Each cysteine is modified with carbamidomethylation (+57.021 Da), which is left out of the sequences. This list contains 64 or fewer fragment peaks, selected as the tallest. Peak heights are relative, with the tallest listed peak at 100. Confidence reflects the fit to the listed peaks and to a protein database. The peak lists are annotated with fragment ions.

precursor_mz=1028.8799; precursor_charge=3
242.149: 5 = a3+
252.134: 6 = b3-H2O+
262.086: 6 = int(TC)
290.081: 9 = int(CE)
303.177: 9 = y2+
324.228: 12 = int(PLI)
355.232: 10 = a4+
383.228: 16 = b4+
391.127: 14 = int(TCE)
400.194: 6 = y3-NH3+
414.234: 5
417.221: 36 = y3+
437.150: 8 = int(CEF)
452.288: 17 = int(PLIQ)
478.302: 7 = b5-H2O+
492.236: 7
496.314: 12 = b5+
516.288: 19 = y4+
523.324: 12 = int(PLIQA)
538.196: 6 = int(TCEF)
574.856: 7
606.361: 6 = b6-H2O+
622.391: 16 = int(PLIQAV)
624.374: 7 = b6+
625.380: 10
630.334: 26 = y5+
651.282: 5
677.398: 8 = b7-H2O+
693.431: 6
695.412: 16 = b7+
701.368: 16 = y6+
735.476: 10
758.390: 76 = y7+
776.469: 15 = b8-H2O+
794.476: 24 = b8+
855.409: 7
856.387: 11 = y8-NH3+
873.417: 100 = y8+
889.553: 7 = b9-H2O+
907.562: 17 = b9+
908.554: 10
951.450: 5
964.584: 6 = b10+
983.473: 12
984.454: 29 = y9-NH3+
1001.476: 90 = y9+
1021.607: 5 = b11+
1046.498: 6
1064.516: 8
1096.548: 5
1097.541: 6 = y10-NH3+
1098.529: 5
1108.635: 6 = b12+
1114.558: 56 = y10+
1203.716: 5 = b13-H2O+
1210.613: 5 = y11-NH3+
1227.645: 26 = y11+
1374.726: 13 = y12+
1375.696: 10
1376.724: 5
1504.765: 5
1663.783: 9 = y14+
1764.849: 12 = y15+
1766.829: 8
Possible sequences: {"ATPLIQAVLGGSLVTCEFLLQN[Deamidated]GANVNQR": "confident, 99%"}
Modifications: deamidation on N22; Molecular formula: C134H222N38O43S; Theoretical neutral mass: 3083.6074 Da; Mass error: +3.4 ppm; Intensity explained: 86%; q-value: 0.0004; Protein's organism: Homo sapiens; Order not fixed by the main ion series: A1-L4, L13-V14, C16-E17, Q28-R29

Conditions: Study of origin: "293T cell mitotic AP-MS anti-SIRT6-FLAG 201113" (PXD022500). Material from Homo sapiens was analysed. Paclitaxel-arrested 293T cells lysed, anti-FLAG immunoprecipitation, SDS-PAGE, in-gel tryptic digestion; nano-LC C18 120 min gradient, Q Exactive HF-X DDA, ion trap CID MS/MS; Sequest HT/Proteome Discoverer and SAINT scoring. Experimental condition: strain: HEK293T; material: cells; treatment: paclitaxel (mitotic arrest); time: mitosis; medium: DMEM with 10% fetal bovine serum; extract: anti-FLAG immunoprecipitation, in-gel digest. The proteins were cleaved with trypsin. The fragmentation method was HCD.